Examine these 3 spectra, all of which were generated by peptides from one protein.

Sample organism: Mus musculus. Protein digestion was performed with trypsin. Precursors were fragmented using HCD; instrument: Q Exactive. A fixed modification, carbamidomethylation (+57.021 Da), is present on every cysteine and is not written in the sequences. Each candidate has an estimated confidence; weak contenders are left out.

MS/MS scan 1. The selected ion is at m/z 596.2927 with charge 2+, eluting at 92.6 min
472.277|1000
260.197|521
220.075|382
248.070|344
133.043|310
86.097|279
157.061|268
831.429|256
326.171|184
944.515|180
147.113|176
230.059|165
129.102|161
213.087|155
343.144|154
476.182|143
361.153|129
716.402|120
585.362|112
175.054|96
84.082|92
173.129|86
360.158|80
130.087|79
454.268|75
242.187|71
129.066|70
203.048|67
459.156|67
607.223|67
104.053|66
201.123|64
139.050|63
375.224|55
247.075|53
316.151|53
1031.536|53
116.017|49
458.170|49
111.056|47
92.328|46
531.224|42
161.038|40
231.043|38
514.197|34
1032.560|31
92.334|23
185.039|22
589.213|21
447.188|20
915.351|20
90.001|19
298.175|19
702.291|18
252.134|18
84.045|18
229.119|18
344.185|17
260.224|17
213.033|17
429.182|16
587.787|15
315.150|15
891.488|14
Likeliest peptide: CSLDMIPDLK (99%)
Fragment ions:
147.113 y1
260.197 y2
375.224 y3
472.277 y4
585.362 y5
716.402 y6
831.429 y7
944.515 y8
1031.536 y9
248.070 b2
361.153 b3
476.182 b4
607.223 b5
129.102 y1-H2O
130.087 y1-NH3
242.187 y2-H2O
454.268 y4-H2O
230.059 b2-H2O
343.144 b3-H2O
458.170 b4-H2O
589.213 b5-H2O
702.291 b6-H2O
133.043 a1
220.075 a2
173.129 SL-CO internal
201.123 SL internal
213.087 PD internal
229.119 LD internal
247.075 DM internal
316.151 SLD internal
326.171 IPD internal
360.158 LDM internal
447.188 SLDM internal
84.082 imm K-NH3
86.097 imm L/I
104.053 imm M

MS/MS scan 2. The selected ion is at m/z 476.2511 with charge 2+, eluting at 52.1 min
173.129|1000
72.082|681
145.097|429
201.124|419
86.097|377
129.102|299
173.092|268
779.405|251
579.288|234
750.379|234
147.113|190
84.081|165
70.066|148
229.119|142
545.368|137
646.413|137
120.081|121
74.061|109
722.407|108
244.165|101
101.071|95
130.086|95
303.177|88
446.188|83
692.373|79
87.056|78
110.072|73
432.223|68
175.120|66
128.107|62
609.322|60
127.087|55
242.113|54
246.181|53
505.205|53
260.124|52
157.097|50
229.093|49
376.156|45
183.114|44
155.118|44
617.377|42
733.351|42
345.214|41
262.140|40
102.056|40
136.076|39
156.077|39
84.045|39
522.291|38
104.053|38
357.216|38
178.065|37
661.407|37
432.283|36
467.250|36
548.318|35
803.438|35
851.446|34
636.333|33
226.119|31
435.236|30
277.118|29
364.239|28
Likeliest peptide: TASLFEQR (99%)
Fragment ions:
175.120 y1
303.177 y2
432.223 y3
579.288 y4
692.373 y5
779.405 y6
173.092 b2
260.124 b3
242.113 b3-H2O
74.061 a1
145.097 a2
84.045 imm E-H2O
86.097 imm L/I
101.071 imm Q
102.056 imm E
120.081 imm F

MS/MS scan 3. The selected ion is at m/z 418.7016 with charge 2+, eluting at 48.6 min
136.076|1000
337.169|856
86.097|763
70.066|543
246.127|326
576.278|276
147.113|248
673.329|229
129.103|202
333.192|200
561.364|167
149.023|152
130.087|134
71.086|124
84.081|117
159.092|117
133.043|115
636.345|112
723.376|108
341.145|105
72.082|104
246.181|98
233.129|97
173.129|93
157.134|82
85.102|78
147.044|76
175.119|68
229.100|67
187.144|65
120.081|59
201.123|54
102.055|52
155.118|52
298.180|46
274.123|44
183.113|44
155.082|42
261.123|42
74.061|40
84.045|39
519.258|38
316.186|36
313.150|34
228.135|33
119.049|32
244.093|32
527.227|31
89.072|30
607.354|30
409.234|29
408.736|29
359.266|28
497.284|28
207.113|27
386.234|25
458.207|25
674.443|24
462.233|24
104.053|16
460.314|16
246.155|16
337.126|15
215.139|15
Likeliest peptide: YPGGEWK (99%)
Fragment ions:
147.113 y1
333.192 y2
462.233 y3
519.258 y4
576.278 y5
673.329 y6
337.169 y6(2+)
261.123 b2
129.103 y1-H2O
130.087 y1-NH3
233.129 a2
155.082 PG internal
244.093 GGE internal
341.145 PGGE internal
527.227 PGGEW internal
70.066 imm P
84.045 imm E-H2O
84.081 imm K-NH3
102.055 imm E
136.076 imm Y
159.092 imm W
Probable second peptide in the scan: CLTTIVK/2 at m/z 417.74, with y2 246.181, b2 274.123, y3 359.266, y4 460.314, y5 561.364, y6 674.443

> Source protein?
Myoferlin (Myof, Q69ZN7).